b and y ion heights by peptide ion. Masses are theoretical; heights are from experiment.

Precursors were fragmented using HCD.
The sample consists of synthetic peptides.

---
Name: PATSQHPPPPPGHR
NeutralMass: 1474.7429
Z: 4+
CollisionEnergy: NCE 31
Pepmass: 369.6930
mz: [156.593, 169.097, 175.119, 233.630, 253.142, 270.145, 282.156, 285.493, 311.651, 312.178, 330.682, 331.179, 357.177, 360.177, 369.199, 379.209, 408.704, 427.735, 457.230, 466.252, 485.235, 563.305, 603.810, 622.294, 654.334, 660.358, 719.347, 757.410, 816.400, 854.463]
I: [305, 814, 1887, 406, 194, 478, 786, 393, 2690, 448, 1109, 355, 124, 6874, 3388, 999, 3435, 423, 357, 9999, 532, 2134, 88, 3435, 83, 742, 564, 292, 88, 485]
label: ["y2++", "b2", "y1", "y4++", "y7+++", "b3", "y5++", "y8+++", "b6++", "y2", "y6++", "y9+++", "b4", "b7++", "y3", "y7++", "b8++", "y8++", "b9++", "y4", "b5", "y5", "y11++", "b6", "y12++", "y6", "b7", "y7", "b8", "y8"]

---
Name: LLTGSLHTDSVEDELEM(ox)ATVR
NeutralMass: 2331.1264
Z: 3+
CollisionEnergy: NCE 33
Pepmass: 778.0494
mz: [175.119, 227.175, 274.187, 328.223, 375.235, 418.221, 446.272, 593.308, 627.322, 684.836, 722.350, 749.357, 835.434, 870.420, 874.394, 938.494, 964.477, 1002.963, 1025.526, 1053.486, 1079.504, 1079.515, 1110.028, 1124.595, 1208.546, 1253.637, 1368.664, 1394.647, 1497.707, 1610.721]
I: [3674, 6596, 2661, 684, 3850, 359, 4982, 6450, 215, 774, 9999, 254, 4865, 661, 1391, 1350, 2159, 317, 2170, 3091, 3427, 3427, 306, 1431, 2541, 1045, 1291, 345, 1327, 309]
label: ["y1", "b2", "y2", "b3", "y3", "y7++", "y4", "y5", "b12++", "b13++", "y6", "b14++", "y7", "b16++", "y15++", "b9", "y8", "y18++", "b10", "y19++", "y9", "b20++", "y20++", "b11", "y10", "b12", "b13", "y12", "b14", "y14"]

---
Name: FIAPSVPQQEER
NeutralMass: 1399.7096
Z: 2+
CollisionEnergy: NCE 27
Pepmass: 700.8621
mz: [175.119, 261.160, 304.162, 332.197, 393.691, 429.250, 433.204, 443.225, 486.741, 516.282, 535.267, 561.263, 570.786, 615.350, 627.328, 689.321, 786.374, 885.442, 972.474, 1069.527, 1140.564, 1253.648]
I: [218, 5107, 352, 1994, 818, 144, 138, 430, 48, 109, 9999, 192, 5834, 523, 23, 136, 9750, 631, 1061, 5917, 2680, 34]
label: ["y1", "b2", "y2", "b3", "y6++", "b4", "y3", "y7++", "y8++", "b5", "y9++", "y4", "y10++", "b6", "y11++", "y5", "y6", "y7", "y8", "y9", "y10", "y11"]

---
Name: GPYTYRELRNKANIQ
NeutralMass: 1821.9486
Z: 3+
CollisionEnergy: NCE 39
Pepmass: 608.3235
mz: [147.076, 155.081, 260.160, 318.145, 419.193, 543.307, 568.796, 625.817, 689.865, 725.383, 738.357, 753.413, 782.405, 834.944, 838.947, 867.400]
I: [9999, 4899, 985, 762, 492, 212, 696, 908, 2152, 1085, 888, 1111, 8734, 510, 643, 1111]
label: ["y1", "b2", "y2", "b3", "b4", "y9++", "b9++", "b10++", "b11++", "b12++", "b6", "y12++", "b13++", "y13++", "b14++", "b7"]

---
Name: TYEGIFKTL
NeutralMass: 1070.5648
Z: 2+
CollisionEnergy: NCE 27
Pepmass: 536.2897
mz: [132.102, 233.150, 265.118, 361.245, 394.161, 404.234, 451.182, 470.742, 485.766, 508.313, 564.266, 621.397, 678.419, 711.335, 807.461, 839.430, 940.477, 970.524]
I: [771, 1538, 7338, 2239, 1346, 156, 797, 179, 310, 2973, 405, 584, 4963, 229, 9999, 382, 771, 614]
label: ["y1", "y2", "b2", "y3", "b3", "y7++", "b4", "b8++", "y8++", "y4", "b5", "y5", "y6", "b6", "y7", "b7", "b8", "y8"]